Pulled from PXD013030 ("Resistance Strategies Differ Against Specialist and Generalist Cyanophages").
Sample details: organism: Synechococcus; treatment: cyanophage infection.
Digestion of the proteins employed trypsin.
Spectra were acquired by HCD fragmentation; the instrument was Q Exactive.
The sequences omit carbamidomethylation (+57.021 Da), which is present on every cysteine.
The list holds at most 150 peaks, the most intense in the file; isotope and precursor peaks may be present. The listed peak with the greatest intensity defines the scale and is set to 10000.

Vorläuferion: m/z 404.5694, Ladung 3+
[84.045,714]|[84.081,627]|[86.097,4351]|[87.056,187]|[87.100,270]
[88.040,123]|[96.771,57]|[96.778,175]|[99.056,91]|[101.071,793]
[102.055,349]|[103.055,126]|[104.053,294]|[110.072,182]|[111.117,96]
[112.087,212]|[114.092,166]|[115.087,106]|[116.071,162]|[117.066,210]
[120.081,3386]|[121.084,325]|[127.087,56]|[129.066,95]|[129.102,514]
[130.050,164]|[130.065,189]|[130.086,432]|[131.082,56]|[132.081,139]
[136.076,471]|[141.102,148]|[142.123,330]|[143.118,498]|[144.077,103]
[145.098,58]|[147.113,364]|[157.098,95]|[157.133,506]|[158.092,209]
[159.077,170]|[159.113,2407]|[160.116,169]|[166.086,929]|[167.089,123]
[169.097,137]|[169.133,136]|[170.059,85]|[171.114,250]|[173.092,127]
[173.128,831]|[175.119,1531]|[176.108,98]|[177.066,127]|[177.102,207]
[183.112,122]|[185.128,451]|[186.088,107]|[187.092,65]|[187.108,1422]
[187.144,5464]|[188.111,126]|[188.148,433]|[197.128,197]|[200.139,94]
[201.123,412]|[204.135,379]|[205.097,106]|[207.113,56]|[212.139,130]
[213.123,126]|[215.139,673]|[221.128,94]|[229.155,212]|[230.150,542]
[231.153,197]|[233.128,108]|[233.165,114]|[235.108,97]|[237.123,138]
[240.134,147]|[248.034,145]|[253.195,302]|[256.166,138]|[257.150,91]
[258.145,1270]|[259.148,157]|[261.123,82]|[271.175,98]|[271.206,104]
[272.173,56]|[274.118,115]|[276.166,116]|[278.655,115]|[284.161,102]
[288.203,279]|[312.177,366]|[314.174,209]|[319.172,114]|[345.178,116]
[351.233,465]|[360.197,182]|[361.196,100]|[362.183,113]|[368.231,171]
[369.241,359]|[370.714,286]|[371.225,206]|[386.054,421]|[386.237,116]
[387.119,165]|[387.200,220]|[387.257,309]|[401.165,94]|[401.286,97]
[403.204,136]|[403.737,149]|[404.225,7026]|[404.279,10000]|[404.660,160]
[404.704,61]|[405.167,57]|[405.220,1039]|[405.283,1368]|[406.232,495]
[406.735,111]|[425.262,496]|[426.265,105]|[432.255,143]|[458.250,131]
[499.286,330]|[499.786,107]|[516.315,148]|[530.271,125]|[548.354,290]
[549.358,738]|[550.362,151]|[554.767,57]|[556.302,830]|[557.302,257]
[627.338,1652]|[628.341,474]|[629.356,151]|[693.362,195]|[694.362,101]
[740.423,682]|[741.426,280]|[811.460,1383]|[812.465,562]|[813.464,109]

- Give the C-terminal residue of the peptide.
  R, that is, arginine.

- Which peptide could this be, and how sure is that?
  TISVALAMLHR (high)

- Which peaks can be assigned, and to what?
  m/z 175.12: y1+
m/z 312.18: y2+
m/z 425.26: y3+
m/z 556.30: y4+
m/z 278.66: y4++
m/z 627.34: y5+
m/z 314.17: y5++
m/z 740.42: y6+
m/z 370.71: y6++
m/z 811.46: y7+
m/z 406.23: y7++
m/z 499.29: y9++
m/z 215.14: b2+
m/z 158.09: y1-NH3+
m/z 197.13: b2-H2O+
m/z 284.16: b3-H2O+
m/z 187.14: a2+
m/z 143.12: int VA-CO
m/z 157.13: int AL-CO
m/z 159.11: int SV-CO
m/z 169.10: int SV-H2O
m/z 171.11: int VA
m/z 173.13: int IS-CO
m/z 183.11: int IS-H2O
m/z 185.13: int AL
m/z 187.11: int SV
m/z 201.12: int IS
m/z 240.13: int SVA-H2O
m/z 256.17: int ALA
m/z 258.15: int SVA
m/z 86.10: imm(L/I)
m/z 104.05: imm(M)
m/z 110.07: imm(H)
m/z 112.09: imm(R-NH3)
m/z 87.10: imm(L/I) isotope
m/z 160.12: int SV-CO isotope
m/z 188.11: int SV isotope
m/z 188.15: a2+ isotope
m/z 259.15: int SVA isotope
m/z 406.74: y7++ isotope
m/z 426.27: y3+ isotope
m/z 499.79: y9++ isotope
m/z 557.30: y4+ isotope
m/z 628.34: y5+ isotope
m/z 741.43: y6+ isotope
m/z 812.47: y7+ isotope
m/z 813.46: y7+ 2nd isotope

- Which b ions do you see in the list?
  b2.

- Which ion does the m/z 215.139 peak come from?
  m/z 215.139: b2+, the first 2 residues (TI), charge 1+.

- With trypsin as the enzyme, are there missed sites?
  Missed cleavages: none.

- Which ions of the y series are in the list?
  y1, y2, y3, y4, y5, y6, y7 and y9.